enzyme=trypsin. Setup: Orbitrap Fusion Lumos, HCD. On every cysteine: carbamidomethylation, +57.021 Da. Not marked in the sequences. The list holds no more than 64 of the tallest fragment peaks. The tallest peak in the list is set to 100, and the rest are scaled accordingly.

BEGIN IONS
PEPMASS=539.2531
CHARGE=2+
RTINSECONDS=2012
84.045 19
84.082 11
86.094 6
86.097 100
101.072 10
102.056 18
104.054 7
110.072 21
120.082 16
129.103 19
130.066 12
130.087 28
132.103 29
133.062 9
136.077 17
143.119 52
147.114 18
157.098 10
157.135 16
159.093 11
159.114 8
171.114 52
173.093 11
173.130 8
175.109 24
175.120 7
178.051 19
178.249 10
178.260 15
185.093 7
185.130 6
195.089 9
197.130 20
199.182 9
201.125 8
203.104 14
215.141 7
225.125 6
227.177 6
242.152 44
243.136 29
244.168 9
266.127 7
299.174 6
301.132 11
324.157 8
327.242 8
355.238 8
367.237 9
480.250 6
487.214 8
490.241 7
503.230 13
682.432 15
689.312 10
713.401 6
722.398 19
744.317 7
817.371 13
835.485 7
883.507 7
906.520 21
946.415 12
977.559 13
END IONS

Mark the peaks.
132.103 (y1), 203.104 (b2), 503.230 (b4), 689.312 (b5), 817.371 (b6), 946.415 (b7), 243.136 (y2-H2O), 185.093 (b2-H2O), 175.109 (a2), 487.214 (int(YHW)), 84.045 (imm E-H2O), 86.097 (imm L/I), 101.072 (imm Q), 102.056 (imm E), 110.072 (imm H), 136.077 (imm Y), 159.093 (imm W)

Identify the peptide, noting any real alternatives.
TTYHWQEL (confidence 0.98)

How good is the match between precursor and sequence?
Calculated m/z 539.2536 implies an error of -1.0 ppm.